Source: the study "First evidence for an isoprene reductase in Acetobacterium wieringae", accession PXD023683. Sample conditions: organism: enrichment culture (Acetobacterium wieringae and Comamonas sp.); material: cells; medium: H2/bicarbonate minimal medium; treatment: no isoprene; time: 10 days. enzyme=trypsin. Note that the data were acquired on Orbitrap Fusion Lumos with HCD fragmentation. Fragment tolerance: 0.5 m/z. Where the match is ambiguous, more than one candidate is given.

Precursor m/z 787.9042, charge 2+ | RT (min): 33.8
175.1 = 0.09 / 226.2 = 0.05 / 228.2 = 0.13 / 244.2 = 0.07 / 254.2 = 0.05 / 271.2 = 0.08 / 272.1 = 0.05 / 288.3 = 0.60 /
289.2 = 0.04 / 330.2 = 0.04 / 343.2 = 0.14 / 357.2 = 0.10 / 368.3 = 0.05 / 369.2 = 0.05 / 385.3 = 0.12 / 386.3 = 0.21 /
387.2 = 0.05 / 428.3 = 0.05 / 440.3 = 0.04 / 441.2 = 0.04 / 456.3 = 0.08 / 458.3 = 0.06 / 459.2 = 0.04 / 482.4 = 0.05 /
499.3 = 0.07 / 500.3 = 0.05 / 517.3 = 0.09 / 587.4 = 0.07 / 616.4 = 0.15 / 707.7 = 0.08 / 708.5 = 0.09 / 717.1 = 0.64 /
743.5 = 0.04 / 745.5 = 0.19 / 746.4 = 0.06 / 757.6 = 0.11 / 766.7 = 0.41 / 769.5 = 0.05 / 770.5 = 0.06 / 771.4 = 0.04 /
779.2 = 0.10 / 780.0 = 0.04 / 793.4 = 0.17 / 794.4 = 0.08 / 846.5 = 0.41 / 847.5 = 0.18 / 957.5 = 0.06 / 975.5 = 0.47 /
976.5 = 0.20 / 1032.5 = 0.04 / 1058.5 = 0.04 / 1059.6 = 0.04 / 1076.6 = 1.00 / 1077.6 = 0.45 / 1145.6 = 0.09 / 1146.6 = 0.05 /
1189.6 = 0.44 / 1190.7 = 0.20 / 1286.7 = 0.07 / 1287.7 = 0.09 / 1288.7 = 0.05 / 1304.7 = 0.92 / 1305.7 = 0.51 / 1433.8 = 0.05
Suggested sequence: [Carbamyl]-VKDLTETEVNDLR (prob. 85%) or something unlisted (prob. 15%)
PTMs: carbamylation on the N-terminus
Monoisotopic mass: 1573.7948 Da
Explained intensity: 74%
Bond coverage: 11 of 12
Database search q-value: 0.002
Observed mass: 1573.794 Da
Residues whose order the peaks leave open: N10-D11
Identified fragments: y1 (175.1) | y2 (288.3) | y4 (517.3) | y5 (616.4) | y6 (745.5) | y7 (846.5) | y8 (975.5) | y9 (1076.6) | y10 (1189.6) | y11 (1304.7) | y12^2 (717.1) | b2 (271.2) | b3 (386.3) | b11 (1287.7) | y3-H2O (385.3) | y8-H2O (957.5) | y11-H2O (1286.7) | b2-NH3 (254.2) | b3-H2O (368.3) | b4-NH3 (482.4) | precursor-H2O^2 (779.2) | b3 13C (387.2) | y6 13C (746.4) | y7 13C (847.5) | y8 13C (976.5) | y9 13C (1077.6) | y10 13C (1190.7) | b11 13C (1288.7) | y11 13C (1305.7)